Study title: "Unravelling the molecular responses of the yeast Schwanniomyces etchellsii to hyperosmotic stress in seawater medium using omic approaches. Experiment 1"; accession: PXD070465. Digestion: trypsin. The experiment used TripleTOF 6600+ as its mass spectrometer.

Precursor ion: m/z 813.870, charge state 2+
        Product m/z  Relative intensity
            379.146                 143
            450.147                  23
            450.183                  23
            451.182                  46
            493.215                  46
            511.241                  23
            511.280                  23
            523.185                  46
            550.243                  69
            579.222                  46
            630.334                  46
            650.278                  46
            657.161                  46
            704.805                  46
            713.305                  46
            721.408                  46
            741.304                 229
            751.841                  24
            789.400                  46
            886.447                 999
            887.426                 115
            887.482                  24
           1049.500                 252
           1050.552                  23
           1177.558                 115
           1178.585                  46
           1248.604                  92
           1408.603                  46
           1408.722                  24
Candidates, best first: {"FAC[Carbamidomethyl]AQYPEATQNAR": "good, 90%"}
Modified residues: carbamidomethylation on C3
Elemental formula: C69H103N21O23S
Monoisotopic mass: 1625.7256 Da
Bond coverage: 6 of 13
Observed mass: 1625.725 Da
Fragment ions:
379.146 b3+
450.183 b4+
704.805 y12++
741.304 b6+
789.400 y7+
886.447 y8+
1049.500 y9+
1177.558 y10+
1248.604 y11+
1408.603 y12+